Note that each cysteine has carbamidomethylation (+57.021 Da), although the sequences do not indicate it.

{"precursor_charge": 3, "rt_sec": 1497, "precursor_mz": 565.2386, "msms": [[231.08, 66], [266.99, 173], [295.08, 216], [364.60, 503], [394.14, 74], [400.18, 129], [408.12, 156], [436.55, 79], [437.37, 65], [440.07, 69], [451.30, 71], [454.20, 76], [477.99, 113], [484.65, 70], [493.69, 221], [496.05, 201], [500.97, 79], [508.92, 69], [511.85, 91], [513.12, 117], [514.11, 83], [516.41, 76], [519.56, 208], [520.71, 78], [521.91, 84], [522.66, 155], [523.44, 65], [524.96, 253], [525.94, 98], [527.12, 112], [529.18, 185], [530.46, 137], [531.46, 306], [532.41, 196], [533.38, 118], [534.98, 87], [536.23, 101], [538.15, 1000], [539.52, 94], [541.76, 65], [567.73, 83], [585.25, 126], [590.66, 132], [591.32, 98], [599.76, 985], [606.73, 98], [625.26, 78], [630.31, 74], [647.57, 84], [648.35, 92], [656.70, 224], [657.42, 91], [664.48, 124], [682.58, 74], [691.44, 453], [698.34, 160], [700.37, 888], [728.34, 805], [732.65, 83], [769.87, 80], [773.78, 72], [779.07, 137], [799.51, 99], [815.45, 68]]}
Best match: M(ox)FSNPDNGSPAM(ox)THR, probability 99%
Modifications: oxidation on M1 and oxidation on M12
Precursor error: -2.6 ppm
Residues whose order the peaks leave open: P5-D6, N7-G8, P10-A11, M12-R15
Ion assignments:
728.34 y6
364.60 y6^2
815.45 y7
408.12 y7^2
493.69 y9^2
599.76 y11^2
656.70 y12^2
700.37 y13^2
773.78 y14^2
295.08 b2
496.05 b4
440.07 b8^2
567.73 b11^2

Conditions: Species listed for the study: Mus musculus and Rattus norvegicus. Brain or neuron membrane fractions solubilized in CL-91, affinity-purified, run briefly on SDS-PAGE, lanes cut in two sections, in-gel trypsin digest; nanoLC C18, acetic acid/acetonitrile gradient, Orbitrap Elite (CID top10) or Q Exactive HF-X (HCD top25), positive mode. Digestion was done with trypsin. The technique used to fragment the peptides was CID. Expect fragment mass errors of up to 0.5 m/z.